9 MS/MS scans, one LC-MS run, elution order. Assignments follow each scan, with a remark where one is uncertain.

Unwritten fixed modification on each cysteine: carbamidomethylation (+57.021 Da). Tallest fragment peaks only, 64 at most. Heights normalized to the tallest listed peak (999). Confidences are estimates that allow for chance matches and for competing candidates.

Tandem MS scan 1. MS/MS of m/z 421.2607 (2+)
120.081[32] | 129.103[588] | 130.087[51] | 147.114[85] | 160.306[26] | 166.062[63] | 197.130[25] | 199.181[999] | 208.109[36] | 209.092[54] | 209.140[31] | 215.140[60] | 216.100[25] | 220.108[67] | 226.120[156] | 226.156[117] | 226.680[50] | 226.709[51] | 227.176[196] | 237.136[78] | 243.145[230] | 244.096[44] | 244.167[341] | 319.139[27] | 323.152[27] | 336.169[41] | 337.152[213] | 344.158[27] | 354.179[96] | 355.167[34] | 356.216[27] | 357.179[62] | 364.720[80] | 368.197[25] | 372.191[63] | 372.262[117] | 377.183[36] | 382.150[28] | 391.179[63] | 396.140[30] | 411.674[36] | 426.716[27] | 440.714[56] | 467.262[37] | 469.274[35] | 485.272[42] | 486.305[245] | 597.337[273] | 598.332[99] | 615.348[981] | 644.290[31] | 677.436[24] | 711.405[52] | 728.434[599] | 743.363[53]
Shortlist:
  IIENKPK [almost certain]
Matched intensity: 77%
What each peak is: [(129.103, "y1-H2O"), (130.087, "y1-NH3"), (147.114, "y1"), (199.181, "a2"), (216.100, "EN-CO internal"), (226.156, "y2-H2O"), (227.176, "b2"), (243.145, "NK internal"), (244.096, "EN internal"), (244.167, "y2"), (354.179, "ENK-H2O internal"), (356.216, "b3"), (357.179, "IEN internal"), (364.720, "y6 2+"), (372.191, "ENK internal"), (372.262, "y3"), (469.274, "y4-NH3"), (485.272, "IENK internal"), (486.305, "y4"), (597.337, "y5-H2O"), (615.348, "y5"), (711.405, "y6-NH3"), (728.434, "y6")]

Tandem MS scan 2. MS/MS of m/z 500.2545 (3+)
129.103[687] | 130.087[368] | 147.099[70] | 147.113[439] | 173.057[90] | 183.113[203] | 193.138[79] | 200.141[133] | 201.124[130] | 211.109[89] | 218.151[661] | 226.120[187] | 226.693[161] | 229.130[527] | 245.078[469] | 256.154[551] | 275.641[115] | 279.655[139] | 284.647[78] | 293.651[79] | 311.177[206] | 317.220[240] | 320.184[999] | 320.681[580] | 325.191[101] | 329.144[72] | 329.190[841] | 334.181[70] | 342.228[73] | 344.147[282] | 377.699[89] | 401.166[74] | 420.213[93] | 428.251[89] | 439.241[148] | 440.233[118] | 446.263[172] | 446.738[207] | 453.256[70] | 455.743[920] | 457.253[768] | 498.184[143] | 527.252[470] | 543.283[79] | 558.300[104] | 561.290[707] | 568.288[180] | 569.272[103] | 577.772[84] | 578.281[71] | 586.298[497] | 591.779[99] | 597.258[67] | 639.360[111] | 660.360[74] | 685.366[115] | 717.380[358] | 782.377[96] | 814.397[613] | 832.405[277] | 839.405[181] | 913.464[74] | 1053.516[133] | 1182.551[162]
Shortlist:
  RKGDEVD[Dehydrated]GVDEVAK [highly likely]
Matched intensity: 58%
What each peak is: [(129.103, "y1-H2O"), (130.087, "y1-NH3"), (147.113, "y1"), (173.057, "GD internal"), (200.141, "y2-H2O"), (201.124, "y2-NH3"), (218.151, "y2"), (229.130, "b4 2+"), (245.078, "DE internal"), (284.647, "b5-H2O 2+"), (293.651, "b5 2+"), (317.220, "y3"), (334.181, "b6-H2O 2+"), (342.228, "b3"), (344.147, "DEV internal"), (401.166, "GDEV internal"), (428.251, "y4-H2O"), (439.241, "b4-H2O"), (446.263, "y4"), (457.253, "b4"), (527.252, "b10 2+"), (543.283, "y5-H2O"), (558.300, "a5"), (561.290, "y5"), (568.288, "b5-H2O"), (569.272, "b5-NH3"), (586.298, "b5"), (591.779, "b11 2+"), (660.360, "y6"), (685.366, "b6"), (717.380, "y7"), (782.377, "b7"), (814.397, "y8"), (839.405, "b8"), (913.464, "y9"), (1182.551, "b11")]

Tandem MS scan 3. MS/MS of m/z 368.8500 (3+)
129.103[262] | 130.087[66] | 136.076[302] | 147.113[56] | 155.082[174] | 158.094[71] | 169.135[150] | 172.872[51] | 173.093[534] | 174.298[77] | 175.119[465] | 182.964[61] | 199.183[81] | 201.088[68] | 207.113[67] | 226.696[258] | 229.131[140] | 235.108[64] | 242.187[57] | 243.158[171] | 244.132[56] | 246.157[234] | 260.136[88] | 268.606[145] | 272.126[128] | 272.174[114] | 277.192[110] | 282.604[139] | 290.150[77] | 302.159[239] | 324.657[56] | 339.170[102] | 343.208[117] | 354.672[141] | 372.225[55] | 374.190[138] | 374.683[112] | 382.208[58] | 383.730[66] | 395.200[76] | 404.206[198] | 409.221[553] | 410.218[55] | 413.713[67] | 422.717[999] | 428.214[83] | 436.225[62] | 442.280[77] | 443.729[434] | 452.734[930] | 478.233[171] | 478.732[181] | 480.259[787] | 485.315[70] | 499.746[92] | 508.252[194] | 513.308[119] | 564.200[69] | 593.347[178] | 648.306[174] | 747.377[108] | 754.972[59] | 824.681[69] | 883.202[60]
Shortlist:
  AEPVEVVAPR plus a calcium ion in place of two protons (+37.947 Da), site not determined [highly likely]
What each peak is: [(158.094, "y1-NH3"), (173.093, "a2"), (175.119, "y1"), (201.088, "b2"), (272.174, "y2"), (302.159, "y8 3+"), (343.208, "y3"), (354.672, "y6 2+"), (395.200, "y7-H2O 2+"), (404.206, "y7 2+"), (442.280, "y4"), (443.729, "y8-H2O 2+"), (452.734, "y8 2+"), (508.252, "y9-H2O 2+"), (564.200, "b5")]

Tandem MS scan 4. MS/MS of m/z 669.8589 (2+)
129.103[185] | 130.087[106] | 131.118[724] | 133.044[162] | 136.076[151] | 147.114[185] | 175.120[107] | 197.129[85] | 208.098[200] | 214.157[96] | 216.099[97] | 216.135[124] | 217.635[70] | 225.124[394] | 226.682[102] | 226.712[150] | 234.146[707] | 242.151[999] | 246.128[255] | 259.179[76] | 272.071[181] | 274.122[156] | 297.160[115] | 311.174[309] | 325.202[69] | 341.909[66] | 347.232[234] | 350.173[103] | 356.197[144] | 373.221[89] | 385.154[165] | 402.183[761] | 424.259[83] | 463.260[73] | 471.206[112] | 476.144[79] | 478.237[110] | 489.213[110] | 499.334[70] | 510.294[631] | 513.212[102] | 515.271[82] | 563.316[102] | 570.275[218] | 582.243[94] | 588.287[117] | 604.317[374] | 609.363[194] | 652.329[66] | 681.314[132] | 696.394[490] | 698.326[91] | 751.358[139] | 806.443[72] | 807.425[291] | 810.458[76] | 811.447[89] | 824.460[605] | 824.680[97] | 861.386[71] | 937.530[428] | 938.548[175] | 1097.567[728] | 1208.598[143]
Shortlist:
  IQCIQSVYISK [almost certain]
Matched intensity: 67%
What each peak is: [(129.103, "y1-H2O"), (130.087, "y1-NH3"), (133.044, "immonium C(cam)"), (136.076, "immonium Y"), (147.114, "y1"), (214.157, "a2"), (216.099, "QS internal"), (216.135, "y2-H2O"), (225.124, "b2-NH3"), (234.146, "y2"), (242.151, "b2"), (246.128, "CI-CO internal"), (274.122, "CI internal"), (347.232, "y3"), (350.173, "SVY internal"), (385.154, "b3-NH3"), (402.183, "b3"), (463.260, "SVYI internal"), (489.213, "CIQS internal"), (510.294, "y4"), (515.271, "b4"), (604.317, "y10-H2O 2+"), (609.363, "y5"), (696.394, "y6"), (806.443, "y7-H2O"), (807.425, "y7-NH3"), (824.460, "y7"), (937.530, "y8"), (1097.567, "y9"), (1208.598, "y10-NH3")]

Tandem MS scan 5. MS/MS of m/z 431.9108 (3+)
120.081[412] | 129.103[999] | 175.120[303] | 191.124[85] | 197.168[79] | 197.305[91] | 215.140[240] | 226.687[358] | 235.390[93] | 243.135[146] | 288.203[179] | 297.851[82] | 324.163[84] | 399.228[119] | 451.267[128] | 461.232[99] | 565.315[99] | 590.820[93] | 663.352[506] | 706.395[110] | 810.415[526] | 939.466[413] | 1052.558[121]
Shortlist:
  IKLEFET[Dehydrated]YLR [about even]
  IKLEFE[Dehydrated]TYLR [less likely]
What each peak is under the best match: [(120.081, "immonium F"), (175.120, "y1"), (215.140, "LE-CO internal"), (243.135, "LE internal"), (288.203, "y2"), (451.267, "y3"), (461.232, "y7-H2O 2+"), (590.820, "y9 2+"), (663.352, "y5"), (810.415, "y6"), (939.466, "y7"), (1052.558, "y8")]

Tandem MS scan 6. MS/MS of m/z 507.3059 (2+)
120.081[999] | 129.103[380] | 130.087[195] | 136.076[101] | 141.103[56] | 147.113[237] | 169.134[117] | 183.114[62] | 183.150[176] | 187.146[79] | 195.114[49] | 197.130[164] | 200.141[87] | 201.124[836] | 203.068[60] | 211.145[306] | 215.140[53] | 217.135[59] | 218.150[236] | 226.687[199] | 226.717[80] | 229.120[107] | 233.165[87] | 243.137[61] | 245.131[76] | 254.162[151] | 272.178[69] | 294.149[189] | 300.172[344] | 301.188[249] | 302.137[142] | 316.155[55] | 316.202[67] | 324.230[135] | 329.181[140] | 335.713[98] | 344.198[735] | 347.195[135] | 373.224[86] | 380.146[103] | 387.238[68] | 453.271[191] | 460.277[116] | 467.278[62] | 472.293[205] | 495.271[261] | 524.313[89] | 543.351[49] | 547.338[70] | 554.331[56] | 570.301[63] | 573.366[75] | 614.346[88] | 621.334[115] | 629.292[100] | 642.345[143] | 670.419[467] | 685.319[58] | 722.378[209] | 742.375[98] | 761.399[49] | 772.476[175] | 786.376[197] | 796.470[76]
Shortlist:
  T[Dehydrated]LFPLIEAK [highly likely]
Matched intensity: 60%
What each peak is: [(120.081, "immonium F"), (129.103, "y1-H2O"), (130.087, "y1-NH3"), (147.113, "y1"), (169.134, "a2"), (183.150, "PL-CO internal"), (197.130, "b2"), (200.141, "y2-H2O"), (201.124, "y2-NH3"), (211.145, "PL internal"), (215.140, "IE-CO internal"), (217.135, "FP-CO internal"), (218.150, "y2"), (243.137, "IE internal"), (245.131, "FP internal"), (316.202, "a3"), (324.230, "PLI internal"), (329.181, "y3-H2O"), (335.713, "y6 2+"), (344.198, "b3"), (347.195, "y3"), (453.271, "PLIE internal"), (460.277, "y4"), (524.313, "PLIEA internal"), (554.331, "b5"), (573.366, "y5"), (670.419, "y6"), (796.470, "b7")]

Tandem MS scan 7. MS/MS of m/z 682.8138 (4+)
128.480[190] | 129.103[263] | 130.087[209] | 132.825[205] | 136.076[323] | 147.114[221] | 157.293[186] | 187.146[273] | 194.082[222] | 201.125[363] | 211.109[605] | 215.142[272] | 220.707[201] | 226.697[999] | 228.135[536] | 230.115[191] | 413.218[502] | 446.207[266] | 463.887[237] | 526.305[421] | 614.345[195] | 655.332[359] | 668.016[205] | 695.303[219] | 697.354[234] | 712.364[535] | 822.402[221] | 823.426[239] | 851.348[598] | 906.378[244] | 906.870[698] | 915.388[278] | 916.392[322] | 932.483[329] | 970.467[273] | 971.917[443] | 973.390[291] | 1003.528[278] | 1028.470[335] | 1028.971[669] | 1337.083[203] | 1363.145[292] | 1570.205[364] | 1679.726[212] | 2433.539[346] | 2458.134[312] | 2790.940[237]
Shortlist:
  VQSGMGLILQGYESGSEEEGEIHEK and a sodium ion in place of a proton (+21.982 Da), position not fixed by the fragments [about even]
What each peak is: [(129.103, "y1-H2O"), (130.087, "y1-NH3"), (136.076, "immonium Y"), (147.114, "y1"), (211.109, "b2-NH3"), (228.135, "b2"), (413.218, "y3"), (526.305, "y4"), (655.332, "y5"), (712.364, "y6"), (851.348, "y15 2+"), (906.378, "y16-H2O 2+"), (906.870, "y16-NH3 2+"), (915.388, "y16 2+"), (970.467, "y8"), (971.917, "y17 2+"), (1028.470, "y18 2+"), (1028.971, "y18 2+ iso1")]

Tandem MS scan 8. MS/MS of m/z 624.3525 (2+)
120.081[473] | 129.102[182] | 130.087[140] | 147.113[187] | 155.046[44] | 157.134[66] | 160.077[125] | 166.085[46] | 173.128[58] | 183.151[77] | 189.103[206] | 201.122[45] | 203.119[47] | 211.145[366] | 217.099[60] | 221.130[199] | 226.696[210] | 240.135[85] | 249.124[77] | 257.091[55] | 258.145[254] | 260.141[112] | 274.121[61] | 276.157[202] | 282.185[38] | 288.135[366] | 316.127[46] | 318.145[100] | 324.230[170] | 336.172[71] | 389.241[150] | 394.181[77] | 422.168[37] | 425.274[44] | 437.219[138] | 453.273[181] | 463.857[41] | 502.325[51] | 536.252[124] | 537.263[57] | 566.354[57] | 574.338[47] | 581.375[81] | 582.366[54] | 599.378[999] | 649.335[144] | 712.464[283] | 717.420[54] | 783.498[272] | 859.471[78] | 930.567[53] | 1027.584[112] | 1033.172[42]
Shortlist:
  TFS[Dehydrated]FAIPLIEK [highly likely]
Matched intensity: 74%
What each peak is: [(120.081, "immonium F"), (129.102, "y1-H2O"), (130.087, "y1-NH3"), (147.113, "y1"), (183.151, "IP-CO internal"), (189.103, "FS[Dehydrated]-CO internal"), (211.145, "IP internal"), (217.099, "FS[Dehydrated] internal"), (221.130, "a2"), (249.124, "b2"), (258.145, "y2-H2O"), (276.157, "y2"), (282.185, "AIP internal"), (288.135, "S[Dehydrated]FA internal"), (318.145, "b3"), (324.230, "IPL internal"), (389.241, "y3"), (453.273, "PLIE internal"), (502.325, "y4"), (536.252, "b5"), (599.378, "y5"), (649.335, "b6"), (712.464, "y6"), (783.498, "y7"), (859.471, "b8"), (930.567, "y8")]

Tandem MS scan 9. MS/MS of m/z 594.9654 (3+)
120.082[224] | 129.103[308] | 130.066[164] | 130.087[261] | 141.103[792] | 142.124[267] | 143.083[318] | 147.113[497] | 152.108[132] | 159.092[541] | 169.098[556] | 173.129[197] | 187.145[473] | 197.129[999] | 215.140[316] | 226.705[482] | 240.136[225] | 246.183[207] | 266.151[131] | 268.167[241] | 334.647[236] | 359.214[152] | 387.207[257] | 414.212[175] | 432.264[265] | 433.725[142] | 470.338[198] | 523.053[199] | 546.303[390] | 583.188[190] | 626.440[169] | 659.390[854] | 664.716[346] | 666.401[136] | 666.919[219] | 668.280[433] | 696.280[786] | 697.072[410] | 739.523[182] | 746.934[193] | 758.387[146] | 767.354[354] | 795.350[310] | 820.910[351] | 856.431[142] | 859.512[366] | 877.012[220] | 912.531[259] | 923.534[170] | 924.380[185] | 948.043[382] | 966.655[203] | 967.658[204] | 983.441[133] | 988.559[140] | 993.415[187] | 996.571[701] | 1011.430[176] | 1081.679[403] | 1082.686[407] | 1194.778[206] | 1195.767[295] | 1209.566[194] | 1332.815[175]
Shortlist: unknown

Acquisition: The sample originates from Homo sapiens. Proteolytic enzyme: trypsin. The mass spectrometer used was Orbitrap Exploris 480, with HCD as the fragmentation method.